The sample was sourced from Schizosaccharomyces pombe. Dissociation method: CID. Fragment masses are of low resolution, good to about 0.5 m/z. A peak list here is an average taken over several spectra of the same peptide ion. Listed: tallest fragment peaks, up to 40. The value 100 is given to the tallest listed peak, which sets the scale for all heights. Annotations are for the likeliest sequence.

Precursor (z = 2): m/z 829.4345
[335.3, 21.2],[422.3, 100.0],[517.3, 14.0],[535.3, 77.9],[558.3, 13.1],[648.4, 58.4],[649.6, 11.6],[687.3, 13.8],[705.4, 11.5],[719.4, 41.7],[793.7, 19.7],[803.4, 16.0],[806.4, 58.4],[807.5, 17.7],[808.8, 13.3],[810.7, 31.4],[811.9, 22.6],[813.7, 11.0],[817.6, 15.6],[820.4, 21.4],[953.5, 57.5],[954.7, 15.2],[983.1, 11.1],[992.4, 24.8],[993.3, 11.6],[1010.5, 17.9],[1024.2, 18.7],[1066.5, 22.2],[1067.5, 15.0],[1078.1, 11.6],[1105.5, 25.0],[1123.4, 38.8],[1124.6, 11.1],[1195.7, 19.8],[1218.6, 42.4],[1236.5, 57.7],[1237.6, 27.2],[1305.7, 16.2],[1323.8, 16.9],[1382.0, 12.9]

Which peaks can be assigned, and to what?
y2 (335.3), y3 (422.3), y4-H2O (517.3), y4 (535.3), y5 (648.4), y5 iso1 (649.6), b6-H2O (687.3), b6 (705.4), y6 (719.4), y7 (806.4), y7 iso1 (807.5), precursor-H2O++ (820.4), y8 (953.5), b9-H2O (992.4), b9-H2O iso1 (993.3), b9 (1010.5), y9 (1066.5), y9 iso1 (1067.5), b10-H2O (1105.5), b10 (1123.4), b10 iso1 (1124.6), y10 (1195.7), b11-H2O (1218.6), b11 (1236.5), b11 iso1 (1237.6), b12-H2O (1305.7), b12 (1323.8)

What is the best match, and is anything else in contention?
LYSVELFSAILSC[Carbamidomethyl]R
Estimated probability: 0.99

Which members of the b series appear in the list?
b6, b9, b10, b11 and b12.

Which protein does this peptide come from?
Intracellular protein transport protein uso1 (uso1, Q09857), residues 133 to 146.

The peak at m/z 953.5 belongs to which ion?
At m/z 953.5 the ion is y8, which denotes the last 8 residues (FSAILSCR), charge 1+.